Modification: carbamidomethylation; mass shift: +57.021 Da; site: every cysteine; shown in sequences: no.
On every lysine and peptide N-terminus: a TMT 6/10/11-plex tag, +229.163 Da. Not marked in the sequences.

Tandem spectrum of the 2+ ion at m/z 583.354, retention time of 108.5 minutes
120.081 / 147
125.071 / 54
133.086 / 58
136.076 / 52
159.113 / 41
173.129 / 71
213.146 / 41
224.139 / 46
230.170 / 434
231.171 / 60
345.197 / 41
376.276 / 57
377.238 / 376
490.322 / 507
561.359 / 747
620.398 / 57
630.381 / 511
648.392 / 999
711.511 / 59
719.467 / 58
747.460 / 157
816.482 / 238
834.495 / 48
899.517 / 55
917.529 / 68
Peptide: FLASVSTVL (toss-up, 50%); or FIASVSTVL (toss-up, 50%)
Peak labels (best match): 231.17 [y2] | 377.24 [b1] | 490.32 [b2] | 561.36 [b3] | 648.39 [b4] | 747.46 [b5] | 834.50 [b6] | 630.38 [b4-H2O] | 816.48 [b6-H2O] | 917.53 [b7-H2O] | 620.40 [a4] | 719.47 [a5] | 120.08 [immonium F] | 230.17 [tag ion]

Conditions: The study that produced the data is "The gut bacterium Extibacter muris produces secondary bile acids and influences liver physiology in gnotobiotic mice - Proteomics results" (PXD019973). Sample from Mus musculus. Experimental condition: material: liver. Peptides were produced with trypsin as the protease. Spectra were acquired on Q Exactive HF.